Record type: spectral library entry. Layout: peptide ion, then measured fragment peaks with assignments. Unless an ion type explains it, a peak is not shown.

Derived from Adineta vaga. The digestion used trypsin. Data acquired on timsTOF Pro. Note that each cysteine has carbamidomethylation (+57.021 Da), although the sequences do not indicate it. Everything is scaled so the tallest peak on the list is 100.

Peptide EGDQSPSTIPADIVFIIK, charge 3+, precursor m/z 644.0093
260.197 3 y2
284.124 2 PAD internal
496.279 12 PSTIP internal
499.179 8 b5-H2O
517.192 7 b5
520.354 5 y4
619.419 11 y5
683.265 6 b7-H2O
732.507 5 y6
784.307 15 b8-H2O
802.320 23 b8
847.529 16 y7
897.391 5 b9-H2O
915.406 3 b9
918.569 11 y8
1015.620 100 y9
Estimated probability: 0.99

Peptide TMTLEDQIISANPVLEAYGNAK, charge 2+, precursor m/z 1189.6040
389.216 26 y4
429.219 17 b4-H2O
552.276 21 y5
623.322 48 y6
752.358 35 y7
801.346 24 b7-H2O
819.359 39 b7
865.446 49 y8
914.433 50 b8-H2O
932.440 100 b8
1027.506 9 b9-H2O
1028.514 11 b9-H2O isotope
1045.525 64 b9
1061.563 74 y10
1114.545 23 b10-H2O
1175.602 88 y11
1185.591 29 b11-H2O
1246.647 34 y12
1333.676 72 y13
1446.763 71 y14
2045.064 21 y19
2146.098 11 y20
2232.089 13 b21
Estimated probability: 0.99

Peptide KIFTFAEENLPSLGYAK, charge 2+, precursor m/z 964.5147
438.235 2 y4
551.315 1 y5
708.411 2 b6
735.402 8 y7
837.450 2 b7
848.487 2 y8
955.502 3 parent-H2O++
962.529 2 y9
1080.535 1 b9
1091.574 2 y10
1193.618 2 b10
1220.615 1 y11
1291.652 2 y12
1473.775 1 b13-NH3
1928.017 100 parent
Estimated probability: 0.99

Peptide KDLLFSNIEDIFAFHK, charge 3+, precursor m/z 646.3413
284.172 5 y2
325.179 8 y5++
357.213 11 b3
431.239 17 y3
439.230 9 y7++
442.304 6 a4
447.224 5 DIFA internal
470.297 19 b4
502.277 29 y4
617.365 16 b5
649.346 62 y5
686.387 11 b6-H2O
704.397 23 b6
762.431 54 y6
782.400 14 y13-NH3++
818.441 100 b7
877.457 68 y7
903.534 5 a8
931.530 20 b8
988.485 25 y8-H2O
1006.496 43 y8
1175.595 37 b10
1937.022 34 parent
Estimated probability: 0.99